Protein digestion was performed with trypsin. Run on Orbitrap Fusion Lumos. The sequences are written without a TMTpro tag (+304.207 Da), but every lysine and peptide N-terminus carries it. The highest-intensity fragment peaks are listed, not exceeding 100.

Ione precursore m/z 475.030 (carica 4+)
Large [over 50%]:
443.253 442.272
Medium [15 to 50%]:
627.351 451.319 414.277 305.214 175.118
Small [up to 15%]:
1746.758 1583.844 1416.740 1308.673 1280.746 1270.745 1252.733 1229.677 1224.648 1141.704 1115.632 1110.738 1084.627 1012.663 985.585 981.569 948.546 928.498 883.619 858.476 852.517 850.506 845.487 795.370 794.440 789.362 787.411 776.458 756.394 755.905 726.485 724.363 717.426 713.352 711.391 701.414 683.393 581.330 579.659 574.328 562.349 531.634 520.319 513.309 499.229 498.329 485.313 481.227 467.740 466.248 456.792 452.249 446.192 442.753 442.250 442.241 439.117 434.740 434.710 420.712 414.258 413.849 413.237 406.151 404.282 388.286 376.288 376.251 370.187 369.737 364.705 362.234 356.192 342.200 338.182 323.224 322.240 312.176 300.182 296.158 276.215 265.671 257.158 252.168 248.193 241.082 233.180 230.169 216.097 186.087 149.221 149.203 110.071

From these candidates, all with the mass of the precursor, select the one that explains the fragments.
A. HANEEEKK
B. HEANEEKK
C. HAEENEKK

A; HANEEEKK.

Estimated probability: 99%
Fragment annotation:
ion	m/z
y1	451.319
y2	883.619
y3	1012.663
y4	1141.704
y5	1270.745
b1	442.272
b2	513.309
b2²⁺	257.158
b3	627.351
b4	756.394
y4-H2O²⁺	562.349
y5-H2O	1252.733
b4-NH3²⁺	370.187
b5-NH3²⁺	434.710
b6-NH3²⁺	499.229
a1	414.277
a2	485.313
imm. H	110.071
whole tag	305.214